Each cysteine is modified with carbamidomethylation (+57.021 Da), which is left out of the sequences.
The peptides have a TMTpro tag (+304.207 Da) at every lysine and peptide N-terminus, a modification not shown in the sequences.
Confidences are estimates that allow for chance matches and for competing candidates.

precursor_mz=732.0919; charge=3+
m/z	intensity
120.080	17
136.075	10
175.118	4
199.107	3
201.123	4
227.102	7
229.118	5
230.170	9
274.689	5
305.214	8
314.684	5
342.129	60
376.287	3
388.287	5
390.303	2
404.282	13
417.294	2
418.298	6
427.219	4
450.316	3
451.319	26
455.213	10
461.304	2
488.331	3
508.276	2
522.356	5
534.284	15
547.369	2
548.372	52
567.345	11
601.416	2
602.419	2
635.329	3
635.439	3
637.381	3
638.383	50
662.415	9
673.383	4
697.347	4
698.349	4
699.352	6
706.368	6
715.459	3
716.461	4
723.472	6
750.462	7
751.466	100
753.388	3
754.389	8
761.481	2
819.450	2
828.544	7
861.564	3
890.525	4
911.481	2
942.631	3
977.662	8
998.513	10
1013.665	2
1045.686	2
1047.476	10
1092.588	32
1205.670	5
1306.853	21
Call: VYALPEDLVEVNPK, almost certain, 99%
Elemental formula: C89[13C]14H166N18[15N]4O29 | Monoisotopic mass: 2193.2542 Da | Explained intensity: 66% | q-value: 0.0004 | From protein: Plastin-2 (Lcp1, Q61233) | Position in protein: 597-610 | Protein's organism: Mus musculus | Measured neutral mass: 2193.254 Da
Identified fragments:
- immonium Y, 136.08
- internal PE-CO, 199.11
- internal DL-CO, 201.12
- internal PE, 227.10
- internal DL, 229.12
- y2++, 274.69
- tag ion, 305.21
- internal PED, 342.13
- a1, 376.29
- b1, 404.28
- y1, 451.32
- internal LPED, 455.21
- y2, 548.37
- b2, 567.35
- b3, 638.38
- y3, 662.42
- a4, 723.47
- b4, 751.47
- y4, 761.48
- y5, 890.53
- b7, 1092.59
- b8, 1205.67

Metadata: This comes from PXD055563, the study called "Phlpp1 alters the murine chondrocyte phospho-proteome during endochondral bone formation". Organism of origin: Mus musculus. Conditions of this sample: material: chondrocytes; extract: total protein (unenriched); fraction: 04. Digestion protease: trypsin. The data come from Orbitrap Fusion Lumos.